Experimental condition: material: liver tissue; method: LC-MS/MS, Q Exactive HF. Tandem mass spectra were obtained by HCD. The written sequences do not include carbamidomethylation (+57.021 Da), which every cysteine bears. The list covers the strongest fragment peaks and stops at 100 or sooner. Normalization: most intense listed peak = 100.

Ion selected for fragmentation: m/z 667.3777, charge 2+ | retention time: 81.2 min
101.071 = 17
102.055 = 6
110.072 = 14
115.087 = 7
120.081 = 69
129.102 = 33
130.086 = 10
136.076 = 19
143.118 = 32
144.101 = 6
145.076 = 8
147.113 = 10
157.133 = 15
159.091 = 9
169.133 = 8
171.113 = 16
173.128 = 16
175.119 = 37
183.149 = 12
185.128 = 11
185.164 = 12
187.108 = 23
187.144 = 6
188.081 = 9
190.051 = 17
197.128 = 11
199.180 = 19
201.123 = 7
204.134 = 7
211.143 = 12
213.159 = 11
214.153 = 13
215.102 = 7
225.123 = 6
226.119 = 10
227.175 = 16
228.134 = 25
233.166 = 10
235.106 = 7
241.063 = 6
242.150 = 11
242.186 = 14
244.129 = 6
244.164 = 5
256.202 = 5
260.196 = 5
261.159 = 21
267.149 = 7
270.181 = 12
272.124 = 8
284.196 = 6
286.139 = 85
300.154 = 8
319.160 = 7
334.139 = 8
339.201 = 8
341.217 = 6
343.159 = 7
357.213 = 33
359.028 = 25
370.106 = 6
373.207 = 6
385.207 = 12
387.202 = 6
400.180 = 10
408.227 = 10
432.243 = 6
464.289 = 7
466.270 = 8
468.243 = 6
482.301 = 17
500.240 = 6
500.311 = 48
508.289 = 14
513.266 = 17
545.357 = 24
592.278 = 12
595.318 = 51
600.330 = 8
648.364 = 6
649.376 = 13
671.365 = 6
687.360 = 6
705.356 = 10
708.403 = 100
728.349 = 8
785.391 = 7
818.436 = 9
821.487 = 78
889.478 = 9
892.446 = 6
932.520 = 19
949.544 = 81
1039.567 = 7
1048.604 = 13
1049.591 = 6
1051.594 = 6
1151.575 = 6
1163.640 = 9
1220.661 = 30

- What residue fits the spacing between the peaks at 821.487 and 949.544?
  Difference 128.057, in line with glutamine (Q) (residue mass 128.059).

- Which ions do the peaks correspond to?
  y1 = 175.12, y4 = 508.29, y5 = 595.32, y6 = 708.40, y7 = 821.49, y8 = 949.54, y10 = 1163.64, y11 = 1220.66, b2 = 171.11, b3 = 286.14, b4 = 385.21, b5 = 513.27, y8-NH3 = 932.52, y8-H2O++ = 466.27, a2 = 143.12, a4 = 357.21, internal-LS-CO = 173.13, internal-DV-CO = 187.11, internal-IL-CO = 199.18, internal-LS = 201.12, internal-QI-CO = 214.15, internal-DV = 215.10, internal-IL = 227.18, internal-VQ = 228.13, internal-SF = 235.11, internal-QI = 242.15, internal-GDV = 272.12, internal-VQI = 341.22, internal-DVQ = 343.16, internal-GDVQ = 400.18, immonium Q = 101.07, immonium F = 120.08

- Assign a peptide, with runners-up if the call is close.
  1) IGDVQILSSFVR [very strong]

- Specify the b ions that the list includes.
  b2, b3, b4 and b5.

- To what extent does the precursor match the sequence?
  +0.5 ppm, based on a calculated m/z of 667.3774.